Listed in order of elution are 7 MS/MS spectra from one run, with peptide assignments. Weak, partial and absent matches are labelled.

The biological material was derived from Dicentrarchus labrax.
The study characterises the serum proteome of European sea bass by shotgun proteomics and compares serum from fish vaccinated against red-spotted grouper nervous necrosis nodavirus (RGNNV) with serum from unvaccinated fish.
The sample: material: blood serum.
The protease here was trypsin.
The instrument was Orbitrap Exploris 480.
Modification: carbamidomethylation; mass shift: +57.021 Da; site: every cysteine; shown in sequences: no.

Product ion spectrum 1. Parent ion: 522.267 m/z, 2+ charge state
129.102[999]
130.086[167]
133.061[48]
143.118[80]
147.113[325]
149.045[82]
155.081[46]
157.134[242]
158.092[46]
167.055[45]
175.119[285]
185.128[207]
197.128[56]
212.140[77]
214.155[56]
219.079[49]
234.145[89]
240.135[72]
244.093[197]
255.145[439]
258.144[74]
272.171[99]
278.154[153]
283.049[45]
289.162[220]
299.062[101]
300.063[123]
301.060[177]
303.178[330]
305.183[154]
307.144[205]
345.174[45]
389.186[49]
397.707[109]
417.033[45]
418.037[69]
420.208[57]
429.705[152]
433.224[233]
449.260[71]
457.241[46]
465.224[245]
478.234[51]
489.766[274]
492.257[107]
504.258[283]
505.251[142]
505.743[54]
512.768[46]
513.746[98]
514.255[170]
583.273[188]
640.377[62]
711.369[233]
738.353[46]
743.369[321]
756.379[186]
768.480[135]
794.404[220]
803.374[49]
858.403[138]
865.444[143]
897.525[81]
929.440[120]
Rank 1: IAM[+15.9949]KYDASK with an M+1 precursor (prob. 99%)
Annotated peaks:
129.102[999] [y1-H2O]
130.086[167] [y1-NH3]
133.061[48] [unknown]
143.118[80] [unknown]
147.113[325] [y1]
149.045[82] [unknown]
155.081[46] [unknown]
157.134[242] [a2]
158.092[46] [unknown]
167.055[45] [unknown]
175.119[285] [unknown]
185.128[207] [b2]
197.128[56] [unknown]
212.140[77] [unknown]
214.155[56] [unknown]
219.079[49] [unknown]
234.145[89] [y2]
240.135[72] [unknown]
244.093[197] [unknown]
255.145[439] [unknown]
258.144[74] [unknown]
272.171[99] [unknown]
278.154[153] [unknown]
283.049[45] [unknown]
289.162[220] [unknown]
299.062[101] [unknown]
300.063[123] [unknown]
301.060[177] [unknown]
303.178[330] [unknown]
305.183[154] [y3]
307.144[205] [unknown]
345.174[45] [unknown]
389.186[49] [unknown]
397.707[109] [y7-CH4SO++]
417.033[45] [unknown]
418.037[69] [unknown]
420.208[57] [y4]
429.705[152] [y7++]
433.224[233] [y8-CH4SO++]
449.260[71] [unknown]
457.241[46] [unknown]
465.224[245] [y8++]
478.234[51] [int. KYDA]
489.766[274] [prec-CH4SO++]
492.257[107] [unknown]
504.258[283] [unknown]
505.251[142] [unknown]
505.743[54] [unknown]
512.768[46] [unknown]
513.746[98] [unknown]
514.255[170] [unknown]
583.273[188] [y5]
640.377[62] [unknown]
711.369[233] [y6]
738.353[46] [b6]
743.369[321] [unknown]
756.379[186] [unknown]
768.480[135] [unknown]
794.404[220] [y7-CH4SO]
803.374[49] [unknown]
858.403[138] [y7]
865.444[143] [y8-CH4SO]
897.525[81] [unknown]
929.440[120] [y8]

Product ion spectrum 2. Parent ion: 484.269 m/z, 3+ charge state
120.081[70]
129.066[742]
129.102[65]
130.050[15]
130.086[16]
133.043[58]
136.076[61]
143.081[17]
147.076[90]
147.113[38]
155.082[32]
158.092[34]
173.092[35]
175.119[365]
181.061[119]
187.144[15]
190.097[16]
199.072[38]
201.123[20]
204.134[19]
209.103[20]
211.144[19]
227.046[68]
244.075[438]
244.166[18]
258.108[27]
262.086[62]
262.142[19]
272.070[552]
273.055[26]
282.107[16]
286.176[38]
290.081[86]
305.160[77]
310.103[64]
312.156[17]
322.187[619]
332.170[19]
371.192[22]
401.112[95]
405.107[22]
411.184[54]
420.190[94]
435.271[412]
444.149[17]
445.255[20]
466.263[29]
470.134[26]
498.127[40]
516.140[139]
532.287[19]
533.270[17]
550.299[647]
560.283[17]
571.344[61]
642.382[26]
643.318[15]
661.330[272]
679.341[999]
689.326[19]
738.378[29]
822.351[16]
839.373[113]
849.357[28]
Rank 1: VAT[-18.0106]GLGQEAAPLVDK (prob. 20%); alternatively VATGLGQE[-18.0106]AAPLVDK (prob. 15%)
These differ only in where the modification sits.
Annotated peaks for the leading candidate:
120.081[70] [unknown]
129.066[742] [unknown]
129.102[65] [y1-H2O]
130.050[15] [unknown]
130.086[16] [y1-NH3]
133.043[58] [unknown]
136.076[61] [unknown]
143.081[17] [unknown]
147.076[90] [unknown]
147.113[38] [y1]
155.082[32] [unknown]
158.092[34] [unknown]
173.092[35] [unknown]
175.119[365] [unknown]
181.061[119] [unknown]
187.144[15] [unknown]
190.097[16] [unknown]
199.072[38] [unknown]
201.123[20] [unknown]
204.134[19] [unknown]
209.103[20] [unknown]
211.144[19] [unknown]
227.046[68] [unknown]
244.075[438] [unknown]
244.166[18] [unknown]
258.108[27] [unknown]
262.086[62] [unknown]
262.142[19] [y2]
272.070[552] [unknown]
273.055[26] [unknown]
282.107[16] [unknown]
286.176[38] [y5++]
290.081[86] [unknown]
305.160[77] [unknown]
310.103[64] [unknown]
312.156[17] [unknown]
322.187[619] [unknown]
332.170[19] [unknown]
371.192[22] [unknown]
401.112[95] [unknown]
405.107[22] [unknown]
411.184[54] [unknown]
420.190[94] [unknown]
435.271[412] [unknown]
444.149[17] [unknown]
445.255[20] [unknown]
466.263[29] [unknown]
470.134[26] [unknown]
498.127[40] [unknown]
516.140[139] [unknown]
532.287[19] [unknown]
533.270[17] [unknown]
550.299[647] [unknown]
560.283[17] [unknown]
571.344[61] [y5]
642.382[26] [y6]
643.318[15] [unknown]
661.330[272] [unknown]
679.341[999] [unknown]
689.326[19] [unknown]
738.378[29] [b8]
822.351[16] [unknown]
839.373[113] [unknown]
849.357[28] [unknown]

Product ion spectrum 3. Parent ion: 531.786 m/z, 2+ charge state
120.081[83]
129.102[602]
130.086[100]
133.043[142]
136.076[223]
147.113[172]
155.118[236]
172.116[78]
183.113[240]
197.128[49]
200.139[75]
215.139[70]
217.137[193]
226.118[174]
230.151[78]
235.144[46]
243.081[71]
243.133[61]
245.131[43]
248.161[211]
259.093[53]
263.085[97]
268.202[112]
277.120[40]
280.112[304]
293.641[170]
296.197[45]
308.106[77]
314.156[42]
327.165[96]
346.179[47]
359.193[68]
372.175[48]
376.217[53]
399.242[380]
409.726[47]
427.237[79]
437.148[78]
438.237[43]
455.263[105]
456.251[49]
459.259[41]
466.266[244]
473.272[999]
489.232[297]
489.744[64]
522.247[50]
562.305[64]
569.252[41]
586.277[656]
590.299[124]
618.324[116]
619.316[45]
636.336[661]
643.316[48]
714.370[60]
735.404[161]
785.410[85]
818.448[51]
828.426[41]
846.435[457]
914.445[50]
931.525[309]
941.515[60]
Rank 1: MLT[-18.0106]VYPQTK (prob. 90%)
Annotated peaks:
120.081[83] [unknown]
129.102[602] [y1-H2O]
130.086[100] [y1-NH3]
133.043[142] [unknown]
136.076[223] [Y immonium]
147.113[172] [y1]
155.118[236] [int. T[-18.0106]V-CO]
172.116[78] [unknown]
183.113[240] [int. T[-18.0106]V]
197.128[49] [int. LT[-18.0106]]
200.139[75] [unknown]
215.139[70] [unknown]
217.137[193] [a2]
226.118[174] [int. PQ]
230.151[78] [y2-H2O]
235.144[46] [unknown]
243.081[71] [unknown]
243.133[61] [unknown]
245.131[43] [b2]
248.161[211] [y2]
259.093[53] [unknown]
263.085[97] [unknown]
268.202[112] [unknown]
277.120[40] [unknown]
280.112[304] [unknown]
293.641[170] [unknown]
296.197[45] [int. LT[-18.0106]V]
308.106[77] [unknown]
314.156[42] [unknown]
327.165[96] [int. PQT]
346.179[47] [int. T[-18.0106]VY]
359.193[68] [y3-NH3]
372.175[48] [unknown]
376.217[53] [y3]
399.242[380] [a4]
409.726[47] [y7++]
427.237[79] [b4]
437.148[78] [unknown]
438.237[43] [unknown]
455.263[105] [y4-H2O]
456.251[49] [unknown]
459.259[41] [int. LT[-18.0106]VY]
466.266[244] [y8++]
473.272[999] [y4]
489.232[297] [unknown]
489.744[64] [unknown]
522.247[50] [unknown]
562.305[64] [a5]
569.252[41] [unknown]
586.277[656] [unknown]
590.299[124] [b5]
618.324[116] [y5-H2O]
619.316[45] [unknown]
636.336[661] [y5]
643.316[48] [unknown]
714.370[60] [unknown]
735.404[161] [y6]
785.410[85] [unknown]
818.448[51] [y7]
828.426[41] [unknown]
846.435[457] [unknown]
914.445[50] [unknown]
931.525[309] [y8]
941.515[60] [unknown]

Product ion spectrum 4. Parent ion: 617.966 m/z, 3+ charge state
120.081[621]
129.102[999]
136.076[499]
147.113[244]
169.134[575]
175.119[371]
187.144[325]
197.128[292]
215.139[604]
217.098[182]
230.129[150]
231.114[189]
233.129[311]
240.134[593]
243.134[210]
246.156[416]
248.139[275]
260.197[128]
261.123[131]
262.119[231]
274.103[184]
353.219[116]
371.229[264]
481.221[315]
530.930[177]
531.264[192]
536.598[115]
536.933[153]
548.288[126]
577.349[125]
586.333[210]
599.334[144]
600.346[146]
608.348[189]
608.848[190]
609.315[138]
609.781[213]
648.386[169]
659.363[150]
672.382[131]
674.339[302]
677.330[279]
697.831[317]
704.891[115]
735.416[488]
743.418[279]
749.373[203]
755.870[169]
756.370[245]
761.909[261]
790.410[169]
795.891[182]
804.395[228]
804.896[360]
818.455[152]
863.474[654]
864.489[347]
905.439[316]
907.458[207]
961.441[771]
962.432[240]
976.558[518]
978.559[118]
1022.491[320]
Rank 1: FNPVSGEVN[+0.9840]GTYPKDAR (prob. 80%)
Annotated peaks:
120.081[621] [F immonium]
129.102[999] [unknown]
136.076[499] [Y immonium]
147.113[244] [unknown]
169.134[575] [unknown]
175.119[371] [y1]
187.144[325] [unknown]
197.128[292] [unknown]
215.139[604] [unknown]
217.098[182] [unknown]
230.129[150] [unknown]
231.114[189] [unknown]
233.129[311] [unknown]
240.134[593] [unknown]
243.134[210] [unknown]
246.156[416] [y2]
248.139[275] [unknown]
260.197[128] [unknown]
261.123[131] [unknown]
262.119[231] [b2]
274.103[184] [unknown]
353.219[116] [unknown]
371.229[264] [unknown]
481.221[315] [unknown]
530.930[177] [y15+++]
531.264[192] [y15+++ isotope]
536.598[115] [unknown]
536.933[153] [unknown]
548.288[126] [unknown]
577.349[125] [unknown]
586.333[210] [y5]
599.334[144] [unknown]
600.346[146] [unknown]
608.348[189] [unknown]
608.848[190] [unknown]
609.315[138] [unknown]
609.781[213] [unknown]
648.386[169] [unknown]
659.363[150] [unknown]
672.382[131] [unknown]
674.339[302] [unknown]
677.330[279] [unknown]
697.831[317] [y13++]
704.891[115] [unknown]
735.416[488] [unknown]
743.418[279] [unknown]
749.373[203] [unknown]
755.870[169] [unknown]
756.370[245] [unknown]
761.909[261] [unknown]
790.410[169] [unknown]
795.891[182] [y15++]
804.395[228] [unknown]
804.896[360] [unknown]
818.455[152] [unknown]
863.474[654] [unknown]
864.489[347] [unknown]
905.439[316] [unknown]
907.458[207] [y8]
961.441[771] [unknown]
962.432[240] [unknown]
976.558[518] [unknown]
978.559[118] [unknown]
1022.491[320] [y9]

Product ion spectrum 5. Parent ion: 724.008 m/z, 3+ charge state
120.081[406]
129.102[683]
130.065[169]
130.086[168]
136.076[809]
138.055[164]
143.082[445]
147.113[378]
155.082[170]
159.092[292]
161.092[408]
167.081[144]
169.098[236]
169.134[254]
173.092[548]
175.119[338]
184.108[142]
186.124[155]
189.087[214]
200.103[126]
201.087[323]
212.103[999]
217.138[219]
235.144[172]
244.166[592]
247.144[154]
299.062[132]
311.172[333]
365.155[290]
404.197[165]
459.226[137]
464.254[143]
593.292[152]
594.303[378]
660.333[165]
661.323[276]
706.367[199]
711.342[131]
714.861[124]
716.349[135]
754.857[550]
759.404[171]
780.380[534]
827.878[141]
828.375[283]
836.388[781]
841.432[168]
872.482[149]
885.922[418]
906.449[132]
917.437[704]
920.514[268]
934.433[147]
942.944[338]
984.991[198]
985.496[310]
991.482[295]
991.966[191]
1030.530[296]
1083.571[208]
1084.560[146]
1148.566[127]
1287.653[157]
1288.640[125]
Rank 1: TSPNVYSNNYLHWYQQR (prob. 75%)
Annotated peaks:
120.081[406] [unknown]
129.102[683] [unknown]
130.065[169] [unknown]
130.086[168] [unknown]
136.076[809] [Y immonium]
138.055[164] [unknown]
143.082[445] [unknown]
147.113[378] [unknown]
155.082[170] [unknown]
159.092[292] [W immonium]
161.092[408] [a2]
167.081[144] [unknown]
169.098[236] [unknown]
169.134[254] [unknown]
173.092[548] [unknown]
175.119[338] [y1]
184.108[142] [unknown]
186.124[155] [unknown]
189.087[214] [b2]
200.103[126] [unknown]
201.087[323] [unknown]
212.103[999] [unknown]
217.138[219] [unknown]
235.144[172] [unknown]
244.166[592] [unknown]
247.144[154] [unknown]
299.062[132] [unknown]
311.172[333] [int. PNV]
365.155[290] [unknown]
404.197[165] [unknown]
459.226[137] [y6++]
464.254[143] [unknown]
593.292[152] [unknown]
594.303[378] [y4]
660.333[165] [unknown]
661.323[276] [unknown]
706.367[199] [unknown]
711.342[131] [y10++]
714.861[124] [unknown]
716.349[135] [unknown]
754.857[550] [y11++]
759.404[171] [unknown]
780.380[534] [y5]
827.878[141] [y12-NH3++]
828.375[283] [unknown]
836.388[781] [y12++]
841.432[168] [unknown]
872.482[149] [unknown]
885.922[418] [y13++]
906.449[132] [unknown]
917.437[704] [y6]
920.514[268] [unknown]
934.433[147] [b15++]
942.944[338] [y14++]
984.991[198] [unknown]
985.496[310] [unknown]
991.482[295] [y15++]
991.966[191] [unknown]
1030.530[296] [y7]
1083.571[208] [unknown]
1084.560[146] [unknown]
1148.566[127] [unknown]
1287.653[157] [unknown]
1288.640[125] [unknown]

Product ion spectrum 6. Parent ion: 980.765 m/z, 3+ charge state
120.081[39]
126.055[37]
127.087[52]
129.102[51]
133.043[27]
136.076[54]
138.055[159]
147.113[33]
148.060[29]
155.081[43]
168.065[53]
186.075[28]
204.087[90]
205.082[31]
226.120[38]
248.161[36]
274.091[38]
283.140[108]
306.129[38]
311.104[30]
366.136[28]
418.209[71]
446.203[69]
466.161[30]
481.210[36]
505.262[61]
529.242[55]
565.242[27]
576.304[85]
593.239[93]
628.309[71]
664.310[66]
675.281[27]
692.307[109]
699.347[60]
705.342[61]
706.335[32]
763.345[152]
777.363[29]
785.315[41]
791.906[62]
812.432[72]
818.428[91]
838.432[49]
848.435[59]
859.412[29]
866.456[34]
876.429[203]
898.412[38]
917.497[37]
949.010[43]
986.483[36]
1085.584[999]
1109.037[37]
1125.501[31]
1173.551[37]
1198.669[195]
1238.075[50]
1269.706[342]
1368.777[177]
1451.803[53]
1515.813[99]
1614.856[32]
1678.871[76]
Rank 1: HSN[+0.9840]MSGGLISASLLGRPYQMDEECTGE (prob. 75%)
Annotated peaks:
120.081[39] [unknown]
126.055[37] [unknown]
127.087[52] [unknown]
129.102[51] [unknown]
133.043[27] [C(cam) immonium]
136.076[54] [Y immonium]
138.055[159] [unknown]
147.113[33] [unknown]
148.060[29] [y1]
155.081[43] [unknown]
168.065[53] [unknown]
186.075[28] [unknown]
204.087[90] [unknown]
205.082[31] [y2]
226.120[38] [unknown]
248.161[36] [unknown]
274.091[38] [unknown]
283.140[108] [unknown]
306.129[38] [y3]
311.104[30] [unknown]
366.136[28] [unknown]
418.209[71] [unknown]
446.203[69] [unknown]
466.161[30] [y4]
481.210[36] [unknown]
505.262[61] [unknown]
529.242[55] [unknown]
565.242[27] [unknown]
576.304[85] [unknown]
593.239[93] [unknown]
628.309[71] [unknown]
664.310[66] [unknown]
675.281[27] [unknown]
692.307[109] [unknown]
699.347[60] [unknown]
705.342[61] [b15-NH3++]
706.335[32] [unknown]
763.345[152] [unknown]
777.363[29] [unknown]
785.315[41] [b8]
791.906[62] [b16++]
812.432[72] [unknown]
818.428[91] [unknown]
838.432[49] [unknown]
848.435[59] [unknown]
859.412[29] [unknown]
866.456[34] [unknown]
876.429[203] [unknown]
898.412[38] [b9]
917.497[37] [unknown]
949.010[43] [unknown]
986.483[36] [unknown]
1085.584[999] [unknown]
1109.037[37] [b21++]
1125.501[31] [b12-H2O]
1173.551[37] [b22++]
1198.669[195] [unknown]
1238.075[50] [b23++]
1269.706[342] [unknown]
1368.777[177] [unknown]
1451.803[53] [unknown]
1515.813[99] [unknown]
1614.856[32] [unknown]
1678.871[76] [unknown]

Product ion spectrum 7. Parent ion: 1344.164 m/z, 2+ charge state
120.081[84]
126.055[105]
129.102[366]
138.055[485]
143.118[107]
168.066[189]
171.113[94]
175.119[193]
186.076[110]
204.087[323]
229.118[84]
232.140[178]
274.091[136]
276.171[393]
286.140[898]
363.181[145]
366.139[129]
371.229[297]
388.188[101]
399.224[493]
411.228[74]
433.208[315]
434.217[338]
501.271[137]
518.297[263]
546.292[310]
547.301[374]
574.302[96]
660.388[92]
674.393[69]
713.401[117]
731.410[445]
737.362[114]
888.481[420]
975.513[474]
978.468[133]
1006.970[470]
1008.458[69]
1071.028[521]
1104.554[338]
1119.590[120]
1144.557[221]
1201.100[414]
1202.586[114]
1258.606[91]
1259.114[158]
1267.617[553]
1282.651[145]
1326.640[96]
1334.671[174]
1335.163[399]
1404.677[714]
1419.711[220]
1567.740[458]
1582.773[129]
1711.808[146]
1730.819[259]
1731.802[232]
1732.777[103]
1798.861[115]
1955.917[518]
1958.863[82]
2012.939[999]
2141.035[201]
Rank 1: GIDLFKGPQYYHYESPMILAMGR with an M+1 precursor (prob. 99%)
Annotated peaks:
120.081[84] [F immonium]
126.055[105] [unknown]
129.102[366] [unknown]
138.055[485] [unknown]
143.118[107] [a2]
168.066[189] [unknown]
171.113[94] [b2]
175.119[193] [y1]
186.076[110] [unknown]
204.087[323] [unknown]
229.118[84] [int. ID]
232.140[178] [y2]
274.091[136] [unknown]
276.171[393] [int. FK]
286.140[898] [b3]
363.181[145] [y3]
366.139[129] [unknown]
371.229[297] [a4]
388.188[101] [unknown]
399.224[493] [b4]
411.228[74] [unknown]
433.208[315] [unknown]
434.217[338] [y4]
501.271[137] [unknown]
518.297[263] [a5]
546.292[310] [b5]
547.301[374] [y5]
574.302[96] [unknown]
660.388[92] [y6]
674.393[69] [b6]
713.401[117] [b7-H2O]
731.410[445] [b7]
737.362[114] [unknown]
888.481[420] [y8]
975.513[474] [y9]
978.468[133] [y16++]
1006.970[470] [y17++]
1008.458[69] [unknown]
1071.028[521] [y18++]
1104.554[338] [y10]
1119.590[120] [b10]
1144.557[221] [y19++]
1201.100[414] [y20++]
1202.586[114] [unknown]
1258.606[91] [y21++]
1259.114[158] [y21++ isotope]
1267.617[553] [y11]
1282.651[145] [b11]
1326.640[96] [unknown]
1334.671[174] [prec-H2O++]
1335.163[399] [prec-NH3++]
1404.677[714] [y12]
1419.711[220] [b12]
1567.740[458] [y13]
1582.773[129] [b13]
1711.808[146] [b14]
1730.819[259] [y14]
1731.802[232] [unknown]
1732.777[103] [unknown]
1798.861[115] [b15]
1955.917[518] [y16]
1958.863[82] [unknown]
2012.939[999] [y17]
2141.035[201] [y18]